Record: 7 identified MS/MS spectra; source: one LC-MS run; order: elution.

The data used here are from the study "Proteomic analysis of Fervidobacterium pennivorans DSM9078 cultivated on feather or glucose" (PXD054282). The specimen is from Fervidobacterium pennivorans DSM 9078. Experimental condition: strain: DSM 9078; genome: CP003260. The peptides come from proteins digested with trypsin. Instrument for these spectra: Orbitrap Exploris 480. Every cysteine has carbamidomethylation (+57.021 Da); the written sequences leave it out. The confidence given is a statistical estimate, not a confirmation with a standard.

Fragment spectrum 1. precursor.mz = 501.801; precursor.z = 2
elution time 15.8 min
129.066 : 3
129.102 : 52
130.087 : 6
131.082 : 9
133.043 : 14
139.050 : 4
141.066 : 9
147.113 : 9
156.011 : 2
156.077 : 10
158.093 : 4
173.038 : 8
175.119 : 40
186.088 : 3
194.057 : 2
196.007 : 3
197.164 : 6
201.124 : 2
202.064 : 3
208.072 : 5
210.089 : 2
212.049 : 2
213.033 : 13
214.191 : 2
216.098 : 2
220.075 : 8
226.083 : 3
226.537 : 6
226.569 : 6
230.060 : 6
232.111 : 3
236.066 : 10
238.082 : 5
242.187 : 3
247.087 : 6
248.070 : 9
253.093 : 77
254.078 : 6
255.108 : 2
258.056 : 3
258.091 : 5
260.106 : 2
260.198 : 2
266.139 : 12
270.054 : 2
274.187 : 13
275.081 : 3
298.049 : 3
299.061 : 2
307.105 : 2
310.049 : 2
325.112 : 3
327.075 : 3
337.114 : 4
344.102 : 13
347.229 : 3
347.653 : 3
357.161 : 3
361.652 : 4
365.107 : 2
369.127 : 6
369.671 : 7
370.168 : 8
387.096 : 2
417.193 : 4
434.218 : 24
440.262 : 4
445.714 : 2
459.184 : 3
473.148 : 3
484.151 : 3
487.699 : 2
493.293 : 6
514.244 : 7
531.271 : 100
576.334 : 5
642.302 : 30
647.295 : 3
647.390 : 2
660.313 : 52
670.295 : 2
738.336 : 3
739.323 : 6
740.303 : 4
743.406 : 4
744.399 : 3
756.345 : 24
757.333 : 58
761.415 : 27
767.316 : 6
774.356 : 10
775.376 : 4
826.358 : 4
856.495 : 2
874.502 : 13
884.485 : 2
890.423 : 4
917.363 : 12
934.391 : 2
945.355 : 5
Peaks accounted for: y(1) +K (147.113); y(2) +L (260.198); y(3) +S (347.229); y(5) +TQ (576.334); y(7) +NA (761.415); y(8) +I (874.502); b(2) +KI (242.187); b(7) (743.406); b(8) +L (856.495); y(1)-H2O (129.102); y(1)-NH3 (130.087); a(2) (214.191); precursor-NH3^2 (493.293)
Possible identities:
1. KINATQSLK (0.90)
PTMs: none
Calculated monoisotopic mass: 1001.5869 Da
Neutral mass: 1001.587 Da

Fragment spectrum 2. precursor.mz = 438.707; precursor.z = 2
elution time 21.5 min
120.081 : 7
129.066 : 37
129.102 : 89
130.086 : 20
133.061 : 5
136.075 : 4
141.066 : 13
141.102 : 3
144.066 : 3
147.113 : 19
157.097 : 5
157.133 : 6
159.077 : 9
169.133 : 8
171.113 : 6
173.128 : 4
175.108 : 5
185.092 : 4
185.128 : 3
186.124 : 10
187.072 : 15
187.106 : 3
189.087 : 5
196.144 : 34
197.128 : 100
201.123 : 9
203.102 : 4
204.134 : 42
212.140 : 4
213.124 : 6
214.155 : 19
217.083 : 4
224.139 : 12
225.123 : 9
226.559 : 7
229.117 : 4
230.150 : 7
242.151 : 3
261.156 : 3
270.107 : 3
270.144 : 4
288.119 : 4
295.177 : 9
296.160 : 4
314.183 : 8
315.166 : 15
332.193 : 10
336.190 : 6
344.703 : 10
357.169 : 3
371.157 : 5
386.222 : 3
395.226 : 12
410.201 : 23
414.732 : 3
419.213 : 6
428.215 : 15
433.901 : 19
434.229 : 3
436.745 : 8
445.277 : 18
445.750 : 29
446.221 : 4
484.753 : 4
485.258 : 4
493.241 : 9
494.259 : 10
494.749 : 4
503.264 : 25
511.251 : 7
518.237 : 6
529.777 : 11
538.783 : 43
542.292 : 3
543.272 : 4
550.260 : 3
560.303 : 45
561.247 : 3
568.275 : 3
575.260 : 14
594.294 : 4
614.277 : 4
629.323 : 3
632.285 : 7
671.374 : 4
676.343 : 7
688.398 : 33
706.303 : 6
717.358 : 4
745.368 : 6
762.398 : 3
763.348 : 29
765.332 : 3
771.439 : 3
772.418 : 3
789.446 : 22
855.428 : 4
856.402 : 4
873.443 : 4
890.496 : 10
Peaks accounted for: y(1) +K (147.113); y(2) +G (204.134); y(3) +G (261.156); y(5) +PC (518.237); y(6) +G (575.260); y(7) +M (706.303); b(2) +IG (171.113); y(1)-H2O (129.102); y(1)-NH3 (130.086); y(2)-H2O (186.124); y(2)-NH3 (187.106)
Possible identities:
1. IGMGPCGGK (0.90)
PTMs: only the fixed ones
Calculated monoisotopic mass: 875.3993 Da
Neutral mass: 875.399 Da

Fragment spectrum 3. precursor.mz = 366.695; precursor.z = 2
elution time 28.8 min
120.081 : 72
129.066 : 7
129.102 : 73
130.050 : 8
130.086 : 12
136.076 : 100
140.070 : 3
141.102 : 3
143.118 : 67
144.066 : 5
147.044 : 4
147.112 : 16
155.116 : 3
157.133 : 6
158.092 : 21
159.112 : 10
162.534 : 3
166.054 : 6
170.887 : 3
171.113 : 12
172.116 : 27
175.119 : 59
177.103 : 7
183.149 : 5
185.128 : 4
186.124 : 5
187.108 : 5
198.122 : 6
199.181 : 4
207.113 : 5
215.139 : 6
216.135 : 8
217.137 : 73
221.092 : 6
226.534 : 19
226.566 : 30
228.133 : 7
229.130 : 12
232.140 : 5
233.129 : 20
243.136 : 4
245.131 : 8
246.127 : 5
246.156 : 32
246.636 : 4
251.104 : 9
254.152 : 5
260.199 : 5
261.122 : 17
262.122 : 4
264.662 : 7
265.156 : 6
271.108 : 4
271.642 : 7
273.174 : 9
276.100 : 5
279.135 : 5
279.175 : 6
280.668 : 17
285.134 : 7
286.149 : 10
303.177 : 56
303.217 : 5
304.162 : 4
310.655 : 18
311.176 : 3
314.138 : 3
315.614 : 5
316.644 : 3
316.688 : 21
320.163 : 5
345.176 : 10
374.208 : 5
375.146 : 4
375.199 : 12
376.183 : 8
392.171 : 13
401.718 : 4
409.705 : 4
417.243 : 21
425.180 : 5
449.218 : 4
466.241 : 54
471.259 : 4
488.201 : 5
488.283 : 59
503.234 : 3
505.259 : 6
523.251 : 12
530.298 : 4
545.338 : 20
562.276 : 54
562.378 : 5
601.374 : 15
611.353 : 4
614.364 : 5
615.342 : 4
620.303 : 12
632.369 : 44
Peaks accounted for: y(1) +R (175.119); y(2) +G (232.140); y(3) +C (392.171); y(4) +L (505.259); y(5) +G (562.276); b(2) +GL (171.113); b(3) +G (228.133); y(1)-NH3 (158.092); y(3)-NH3 (375.146); a(2) (143.118)
Possible identities:
1. GLGLCGR (0.95)
PTMs: only the fixed ones
Calculated monoisotopic mass: 731.3748 Da
Neutral mass: 731.375 Da

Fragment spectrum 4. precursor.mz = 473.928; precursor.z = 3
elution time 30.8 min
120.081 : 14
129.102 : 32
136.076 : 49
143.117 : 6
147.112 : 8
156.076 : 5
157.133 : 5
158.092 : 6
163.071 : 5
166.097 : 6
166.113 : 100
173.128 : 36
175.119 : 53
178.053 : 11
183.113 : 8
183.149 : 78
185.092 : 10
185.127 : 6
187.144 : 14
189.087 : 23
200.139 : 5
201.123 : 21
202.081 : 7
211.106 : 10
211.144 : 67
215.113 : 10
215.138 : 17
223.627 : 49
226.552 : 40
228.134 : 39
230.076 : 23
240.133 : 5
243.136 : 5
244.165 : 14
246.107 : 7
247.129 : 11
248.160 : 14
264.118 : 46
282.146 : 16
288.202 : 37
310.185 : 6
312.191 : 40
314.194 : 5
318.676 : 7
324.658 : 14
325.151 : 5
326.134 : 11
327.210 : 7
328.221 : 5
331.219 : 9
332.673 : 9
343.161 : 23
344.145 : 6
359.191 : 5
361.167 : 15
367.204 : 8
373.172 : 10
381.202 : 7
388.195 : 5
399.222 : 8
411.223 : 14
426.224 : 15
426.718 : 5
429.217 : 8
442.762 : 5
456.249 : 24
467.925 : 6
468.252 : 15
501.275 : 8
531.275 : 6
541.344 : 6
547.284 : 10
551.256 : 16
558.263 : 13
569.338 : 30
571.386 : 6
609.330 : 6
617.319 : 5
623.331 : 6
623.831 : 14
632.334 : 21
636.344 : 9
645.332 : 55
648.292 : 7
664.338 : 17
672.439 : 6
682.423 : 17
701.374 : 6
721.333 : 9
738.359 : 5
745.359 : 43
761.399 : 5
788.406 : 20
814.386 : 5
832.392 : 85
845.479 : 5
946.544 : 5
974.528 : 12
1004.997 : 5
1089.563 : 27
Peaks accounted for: y(1) +R (175.119); y(2) +R (331.219); y(2)^2 (166.113); y(3)^2 +D (223.627); y(5) +YE (738.359); y(6)^2 +I (426.224); y(8)^2 +LE (547.284); b(3) +IGR (327.210); b(5) +LE (569.338); b(6) +I (682.423); b(7) +Y (845.479); b(8) +E (974.528); b(9) +D (1089.563); b(10)^2 +R (623.331); y(1)-NH3 (158.092); y(2)-NH3 (314.194); y(3)-NH3 (429.217); y(3)-NH3^2 (215.113); y(4)-NH3 (558.263); y(5)-NH3 (721.333); y(5)-NH3^2 (361.167); y(10)-NH3^2 (645.332); b(3)-NH3 (310.185); a(2) (143.117); a(5) (541.344); precursor-H2O^3 (467.925); precursor-NH3^3 (468.252); immonium Y (136.076)
Possible identities:
1. IGRLEIYEDRR (0.99)
PTMs: none
Calculated monoisotopic mass: 1418.7630 Da
Neutral mass: 1418.762 Da

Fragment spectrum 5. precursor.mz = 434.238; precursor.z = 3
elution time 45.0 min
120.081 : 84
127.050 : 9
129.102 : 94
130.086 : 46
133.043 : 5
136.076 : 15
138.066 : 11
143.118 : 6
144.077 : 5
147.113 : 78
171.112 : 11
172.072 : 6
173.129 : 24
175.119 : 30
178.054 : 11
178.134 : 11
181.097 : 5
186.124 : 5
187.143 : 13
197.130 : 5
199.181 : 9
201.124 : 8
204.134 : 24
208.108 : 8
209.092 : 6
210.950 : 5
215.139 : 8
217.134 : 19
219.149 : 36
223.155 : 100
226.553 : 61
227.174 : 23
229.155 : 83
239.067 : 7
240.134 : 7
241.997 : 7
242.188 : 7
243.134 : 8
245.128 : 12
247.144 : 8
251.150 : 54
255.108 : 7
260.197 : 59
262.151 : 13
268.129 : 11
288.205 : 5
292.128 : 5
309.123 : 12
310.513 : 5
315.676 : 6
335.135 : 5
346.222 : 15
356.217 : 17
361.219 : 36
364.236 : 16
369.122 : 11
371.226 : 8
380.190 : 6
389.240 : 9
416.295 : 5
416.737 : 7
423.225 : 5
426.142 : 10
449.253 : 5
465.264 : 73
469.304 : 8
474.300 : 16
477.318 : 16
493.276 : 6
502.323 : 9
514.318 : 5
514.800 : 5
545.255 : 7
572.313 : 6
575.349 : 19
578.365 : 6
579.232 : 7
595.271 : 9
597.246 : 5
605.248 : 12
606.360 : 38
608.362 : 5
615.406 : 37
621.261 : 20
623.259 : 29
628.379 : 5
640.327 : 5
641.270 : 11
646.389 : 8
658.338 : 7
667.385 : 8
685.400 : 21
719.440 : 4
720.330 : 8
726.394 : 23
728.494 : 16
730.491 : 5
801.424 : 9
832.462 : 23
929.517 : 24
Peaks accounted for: y(1) +K (147.113); y(2) +G (204.134); y(5) +RPD (572.313); y(6) +L (685.400); y(7) +F (832.462); y(7)^2 (416.737); y(8) +P (929.517); y(8)^2 (465.264); y(9)^2 +V (514.800); b(2) +NG (172.072); y(1)-H2O (129.102); y(1)-NH3 (130.086); y(2)-H2O (186.124); y(6)-H2O (667.385); b(3)-H2O (255.108); a(2) (144.077); a(3) (245.128); PFLRPD internal (726.394); immonium F (120.081)
Possible identities:
1. NGTVPFLRPDGK (0.99)
PTMs: none
Calculated monoisotopic mass: 1299.6935 Da
Neutral mass: 1299.692 Da
Another precursor seems to contribute: HILLELK [z=2] - b(2) (251.150); y(2) (260.197); b(3) (364.236); y(3) (389.240); b(4) (477.318); y(4) (502.323); b(5) (606.360); y(5) (615.406); b(6) (719.440); y(6) (728.494)

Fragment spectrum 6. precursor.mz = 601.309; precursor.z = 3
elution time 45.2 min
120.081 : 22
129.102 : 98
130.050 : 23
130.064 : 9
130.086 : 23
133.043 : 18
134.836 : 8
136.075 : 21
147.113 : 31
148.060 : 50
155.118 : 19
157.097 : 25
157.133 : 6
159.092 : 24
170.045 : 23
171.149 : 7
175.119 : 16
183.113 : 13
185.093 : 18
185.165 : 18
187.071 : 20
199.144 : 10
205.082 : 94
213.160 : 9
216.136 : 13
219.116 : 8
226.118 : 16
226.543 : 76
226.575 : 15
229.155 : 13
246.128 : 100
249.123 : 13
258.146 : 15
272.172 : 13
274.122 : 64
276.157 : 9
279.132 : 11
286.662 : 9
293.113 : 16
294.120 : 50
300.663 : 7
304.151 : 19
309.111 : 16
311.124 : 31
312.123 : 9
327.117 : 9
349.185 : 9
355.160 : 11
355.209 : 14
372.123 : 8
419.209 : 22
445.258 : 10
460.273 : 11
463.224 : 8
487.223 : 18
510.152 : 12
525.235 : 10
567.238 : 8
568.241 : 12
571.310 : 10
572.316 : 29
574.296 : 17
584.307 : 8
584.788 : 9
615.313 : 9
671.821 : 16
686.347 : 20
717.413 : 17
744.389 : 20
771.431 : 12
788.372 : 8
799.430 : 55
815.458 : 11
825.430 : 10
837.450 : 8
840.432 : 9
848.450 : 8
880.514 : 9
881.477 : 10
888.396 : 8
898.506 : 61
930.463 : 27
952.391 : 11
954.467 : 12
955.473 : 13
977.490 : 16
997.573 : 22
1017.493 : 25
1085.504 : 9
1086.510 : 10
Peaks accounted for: y(1) +K (147.113); y(2) +E (276.157); y(4) +LA (460.273); y(6) +KE (717.413); y(7) +M (848.450); y(8) +E (977.490); b(4) (487.223); b(5)^2 +I (300.663); b(6)^2 +P (349.185); b(7) +Q (825.430); b(8) +E (954.467); b(9) +M (1085.504); b(11)^2 +KE (671.821); y(1)-H2O (129.102); y(1)-NH3 (130.086); y(2)-H2O (258.146); y(5)-H2O (571.310); b(8) 13C (955.473); b(9) 13C (1086.510)
Possible identities:
1. TDRNIPQEMKELAEK (0.90)
PTMs: none
Calculated monoisotopic mass: 1800.9040 Da
Neutral mass: 1800.905 Da

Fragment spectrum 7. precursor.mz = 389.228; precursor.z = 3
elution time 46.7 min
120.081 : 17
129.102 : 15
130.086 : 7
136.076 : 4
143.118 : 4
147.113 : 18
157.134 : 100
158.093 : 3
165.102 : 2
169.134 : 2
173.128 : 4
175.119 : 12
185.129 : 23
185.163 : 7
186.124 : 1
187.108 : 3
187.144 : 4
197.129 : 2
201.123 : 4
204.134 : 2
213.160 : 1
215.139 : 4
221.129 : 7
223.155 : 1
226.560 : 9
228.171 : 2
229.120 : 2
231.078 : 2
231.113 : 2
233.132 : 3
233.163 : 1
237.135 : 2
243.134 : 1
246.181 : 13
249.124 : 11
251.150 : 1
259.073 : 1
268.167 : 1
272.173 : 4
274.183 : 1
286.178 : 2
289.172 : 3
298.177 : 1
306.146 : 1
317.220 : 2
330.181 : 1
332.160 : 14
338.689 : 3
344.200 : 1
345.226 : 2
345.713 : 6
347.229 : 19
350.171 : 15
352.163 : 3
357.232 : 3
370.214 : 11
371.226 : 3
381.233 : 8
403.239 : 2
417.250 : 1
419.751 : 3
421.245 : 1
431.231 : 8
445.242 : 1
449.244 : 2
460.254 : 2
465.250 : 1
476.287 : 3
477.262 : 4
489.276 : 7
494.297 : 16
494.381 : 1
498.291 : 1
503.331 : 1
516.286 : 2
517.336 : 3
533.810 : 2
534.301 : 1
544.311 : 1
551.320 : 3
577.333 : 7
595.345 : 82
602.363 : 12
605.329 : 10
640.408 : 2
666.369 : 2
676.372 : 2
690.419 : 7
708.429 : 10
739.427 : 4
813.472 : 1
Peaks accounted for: y(1) +R (175.119); y(4) +NSL (489.276); y(5) +I (602.363); y(6) +H (739.427); y(6)^2 (370.214); y(7)^2 +V (419.751); y(8)^2 +D (477.262); y(9)^2 +I (533.810); b(2) +VI (213.160); y(1)-NH3 (158.093); b(8)-NH3^2 (431.231); a(2) (185.163)
Possible identities:
1. VIDVHINSLR (0.90)
PTMs: none
Calculated monoisotopic mass: 1164.6615 Da
Neutral mass: 1164.662 Da